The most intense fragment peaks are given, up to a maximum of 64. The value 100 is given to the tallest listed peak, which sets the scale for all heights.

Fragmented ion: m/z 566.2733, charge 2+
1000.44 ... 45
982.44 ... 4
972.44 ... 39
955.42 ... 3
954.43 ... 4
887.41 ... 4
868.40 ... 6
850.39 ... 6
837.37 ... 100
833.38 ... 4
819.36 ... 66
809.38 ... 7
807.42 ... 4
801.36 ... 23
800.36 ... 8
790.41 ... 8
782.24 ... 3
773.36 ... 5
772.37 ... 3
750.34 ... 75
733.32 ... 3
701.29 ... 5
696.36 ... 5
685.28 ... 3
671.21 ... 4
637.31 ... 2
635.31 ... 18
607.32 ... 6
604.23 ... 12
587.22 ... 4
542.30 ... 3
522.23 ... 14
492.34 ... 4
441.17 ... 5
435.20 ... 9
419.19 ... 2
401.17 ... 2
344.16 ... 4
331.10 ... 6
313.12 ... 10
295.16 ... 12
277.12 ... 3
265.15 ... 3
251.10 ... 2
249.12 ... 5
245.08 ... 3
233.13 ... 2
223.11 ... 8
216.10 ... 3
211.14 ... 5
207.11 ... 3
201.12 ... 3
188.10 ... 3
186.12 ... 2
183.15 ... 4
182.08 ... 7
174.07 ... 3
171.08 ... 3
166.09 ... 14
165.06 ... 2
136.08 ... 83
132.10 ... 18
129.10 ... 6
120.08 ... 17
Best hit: RYDSIDSYL
Confidence: 0.99
Competing matches: n/a
Modified residues: none
Theoretical neutral mass: 1130.5244 Da
Mass error: +6.7 ppm
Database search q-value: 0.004
Protein match: Glutamate--cysteine ligase catalytic subunit (GCLC, P48506)
Protein's organism: Homo sapiens
Residues whose order the peaks leave open: R1-D3
Peak labels: {"132.10": "y1", "136.08": "imm(Y)", "201.12": "SI internal", "223.11": "SY-CO internal", "251.10": "SY internal", "295.16": "y2", "419.19": "b7++", "435.20": "b3", "522.23": "b4", "607.32": "a5", "635.31": "b5", "733.32": "b6-NH3", "750.34": "b6", "809.38": "a7", "819.36": "b7-H2O", "837.37": "b7", "972.44": "a8", "1000.44": "b8"}

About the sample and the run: Sample from Homo sapiens. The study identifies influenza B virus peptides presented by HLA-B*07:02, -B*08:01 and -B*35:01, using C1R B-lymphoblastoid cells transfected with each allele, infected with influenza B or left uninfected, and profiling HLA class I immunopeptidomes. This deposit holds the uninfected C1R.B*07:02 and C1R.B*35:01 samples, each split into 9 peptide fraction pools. The experiment did not involve protease digestion of the sample. The instrument in this experiment was Q Exactive.